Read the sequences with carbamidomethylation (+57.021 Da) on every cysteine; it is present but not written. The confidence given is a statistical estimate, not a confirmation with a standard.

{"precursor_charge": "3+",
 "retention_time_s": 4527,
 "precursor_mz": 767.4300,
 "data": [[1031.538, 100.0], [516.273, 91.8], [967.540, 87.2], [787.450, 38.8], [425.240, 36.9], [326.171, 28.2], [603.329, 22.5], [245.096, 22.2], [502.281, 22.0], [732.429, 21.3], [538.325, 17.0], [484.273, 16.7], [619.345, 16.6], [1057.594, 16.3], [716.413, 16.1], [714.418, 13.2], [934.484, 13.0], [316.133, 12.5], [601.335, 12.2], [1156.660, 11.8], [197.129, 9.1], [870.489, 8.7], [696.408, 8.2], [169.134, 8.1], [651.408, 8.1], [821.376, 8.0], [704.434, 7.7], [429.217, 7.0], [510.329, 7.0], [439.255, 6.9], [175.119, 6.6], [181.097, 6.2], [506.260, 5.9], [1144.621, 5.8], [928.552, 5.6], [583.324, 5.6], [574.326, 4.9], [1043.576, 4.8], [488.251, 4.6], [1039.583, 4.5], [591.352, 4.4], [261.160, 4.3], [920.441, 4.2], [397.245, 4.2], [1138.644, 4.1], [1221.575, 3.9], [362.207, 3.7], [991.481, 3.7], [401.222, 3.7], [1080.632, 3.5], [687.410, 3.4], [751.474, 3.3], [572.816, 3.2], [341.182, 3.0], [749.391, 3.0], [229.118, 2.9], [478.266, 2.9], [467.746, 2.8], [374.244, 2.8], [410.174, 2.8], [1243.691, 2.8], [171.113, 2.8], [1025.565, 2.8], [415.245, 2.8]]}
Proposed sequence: LGSTFLLPVEVIPM(ox)ALTPVMR
Conf.: 0.99
Modified residues: oxidation on M14 | Chemical formula: C106H178N24O28S2 | Monoisotopic mass: 2299.2684 Da | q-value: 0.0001 | Source protein: Ribose-5-phosphate isomerase A (rpiA, Q55766) | Precursor neutral mass: 2299.268 Da | Residues the ladder does not order: L1-G2, S3-F5, P8-V9, P18-M20
Ions assigned: y1 175.12, y4 502.28, y5 603.33, y6 716.41, y7 787.45, y8 934.48, y8++ 467.75, y9 1031.54, y9++ 516.27, y10 1144.62, y10++ 572.82, y11 1243.69, b2 171.11, b5 506.26, b6 619.35, b7 732.43, b9 928.55, b10 1057.59, b11 1156.66, y4-H2O 484.27, y8-CH4SO 870.49, y9-CH4SO 967.54, b4-H2O 341.18, b5-H2O 488.25, b6-H2O 601.34, b7-H2O 714.42, b10-H2O 1039.58, b11-H2O 1138.64, a5 478.27, a6 591.35, a7 704.43, internal PV-CO 169.13, internal PV 197.13, internal VE 229.12, internal PM(ox) 245.10, internal FL 261.16, internal PM(ox)A 316.13, internal PVE 326.17, internal TFL 362.21, internal FLL 374.24, internal PVEV 425.24, internal IPM(ox)A 429.22, internal LPVE 439.26, internal PVEVI 538.33

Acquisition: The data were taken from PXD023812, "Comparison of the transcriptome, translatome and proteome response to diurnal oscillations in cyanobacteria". Taxon: Synechocystis sp. PCC 6803 substr. GT-I. Sample conditions: strain: PCC 6803 substrain GT-I; material: cells; medium: BG-11; setting: turbidostat photobioreactor, artificial day-night light regime, 7% CO2. Peptides were produced with trypsin as the protease. Tandem mass spectra were obtained on Q Exactive HF by means of HCD fragmentation.